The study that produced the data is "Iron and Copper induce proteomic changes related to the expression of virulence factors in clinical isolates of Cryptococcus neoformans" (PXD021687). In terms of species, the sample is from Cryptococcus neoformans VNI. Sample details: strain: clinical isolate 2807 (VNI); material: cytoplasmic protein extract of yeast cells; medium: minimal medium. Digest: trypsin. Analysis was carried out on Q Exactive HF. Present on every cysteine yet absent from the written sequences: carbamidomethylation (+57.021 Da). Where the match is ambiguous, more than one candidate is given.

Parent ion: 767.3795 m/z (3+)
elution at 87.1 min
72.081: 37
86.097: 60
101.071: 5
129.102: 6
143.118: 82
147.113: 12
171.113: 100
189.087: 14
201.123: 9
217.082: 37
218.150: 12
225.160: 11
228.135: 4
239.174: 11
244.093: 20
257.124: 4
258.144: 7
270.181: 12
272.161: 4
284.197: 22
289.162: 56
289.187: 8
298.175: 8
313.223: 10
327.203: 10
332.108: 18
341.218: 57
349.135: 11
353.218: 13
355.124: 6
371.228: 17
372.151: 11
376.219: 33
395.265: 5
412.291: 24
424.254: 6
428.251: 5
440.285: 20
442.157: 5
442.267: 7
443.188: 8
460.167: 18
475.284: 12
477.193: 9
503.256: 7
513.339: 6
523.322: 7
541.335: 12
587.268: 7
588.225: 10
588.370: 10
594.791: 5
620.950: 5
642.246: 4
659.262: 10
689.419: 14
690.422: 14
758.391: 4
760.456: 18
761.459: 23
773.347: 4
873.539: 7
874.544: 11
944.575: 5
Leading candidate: AVLGVTPQCWRPPYGDVDNR (strong, 90%)
Precursor mass error: -0.0 ppm; Bond coverage: 8 of 19; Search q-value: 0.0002; Observed mass: 2299.117 Da
Peak labels:
- V immonium, 72.081
- L/I immonium, 86.097
- Q immonium, 101.071
- a2+, 143.118
- b2+, 171.113
- int VT, 201.123
- int GVT, 258.144
- int VLG, 270.181
- b3+, 284.197
- y2+, 289.162
- int VTP, 298.175
- a4+, 313.223
- b4+, 341.218
- int LGVT, 371.228
- a5+, 412.291
- b5+, 440.285
- y4+, 503.256
- a6+, 513.339
- b6-H2O+, 523.322
- b6+, 541.335
- y10++, 594.791
Probable co-eluting peptide: SEDQQALATLVSAAK, charge 2, m/z 766.40; its peaks: y1+ 147.113, b2+ 217.082, y2+ 218.150, y3+ 289.187, b3+ 332.108, y4+ 376.219, b4+ 460.167, y5+ 475.284, b5+ 588.225, y6+ 588.370, b6+ 659.262, y7+ 689.419, y8+ 760.456, y9+ 873.539, y10+ 944.575